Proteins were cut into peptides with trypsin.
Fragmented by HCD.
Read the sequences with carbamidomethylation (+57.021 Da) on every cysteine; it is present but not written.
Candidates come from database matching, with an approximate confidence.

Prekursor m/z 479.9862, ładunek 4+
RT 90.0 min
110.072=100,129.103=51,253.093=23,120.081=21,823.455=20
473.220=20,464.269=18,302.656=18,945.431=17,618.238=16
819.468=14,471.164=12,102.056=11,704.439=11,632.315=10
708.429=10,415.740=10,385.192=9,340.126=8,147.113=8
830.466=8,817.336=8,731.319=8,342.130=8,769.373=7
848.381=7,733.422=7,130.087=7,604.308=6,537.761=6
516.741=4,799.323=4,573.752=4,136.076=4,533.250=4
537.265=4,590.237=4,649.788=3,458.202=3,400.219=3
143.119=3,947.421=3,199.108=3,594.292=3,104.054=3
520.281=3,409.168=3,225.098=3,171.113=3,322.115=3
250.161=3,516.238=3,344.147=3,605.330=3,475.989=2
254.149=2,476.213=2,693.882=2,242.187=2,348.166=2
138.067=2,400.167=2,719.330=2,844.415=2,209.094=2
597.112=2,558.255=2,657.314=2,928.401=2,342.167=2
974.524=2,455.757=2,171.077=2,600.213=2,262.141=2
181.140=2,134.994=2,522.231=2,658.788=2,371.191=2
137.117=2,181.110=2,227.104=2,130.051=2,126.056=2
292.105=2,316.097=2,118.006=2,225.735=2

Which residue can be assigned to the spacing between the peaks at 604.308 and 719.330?
The peaks are 115.022 apart, matching aspartate (D) with residue mass 115.027.

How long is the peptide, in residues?
16 amino acid residues.

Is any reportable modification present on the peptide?
No.

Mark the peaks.
147.113: y1 +K, 262.141: y2 +D, 604.308: y5 +GRE, 302.656: y5++, 719.330: y6 +D, 848.381: y7 +E, 945.431: y8 +P, 473.220: y8++, 537.265: y9++ +K, 225.098: b2 +HS, 340.126: b3 +D, 471.164: b4 +M, 618.238: b5 +F, 731.319: b6 +L, 844.415: b7 +L, 657.314: b11++, 129.103: y1-H2O, 130.087: y1-NH3, 928.401: y8-NH3, 322.115: b3-H2O, 590.237: a5, 199.108: int(PE-CO), 209.094: int(PE-H2O), 227.104: int(PE), 242.187: int(LK), 342.130: int(PED), 458.202: int(EDGR), 102.056: imm. E, 104.054: imm. M, 110.072: imm. H, 120.081: imm. F

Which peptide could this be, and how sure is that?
{"HSDMFLLKPEDGREDK": "confident"}

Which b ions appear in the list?
b2, b3, b4, b5, b6, b7 and b11.

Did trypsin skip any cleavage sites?
The peptide has 1, after R13.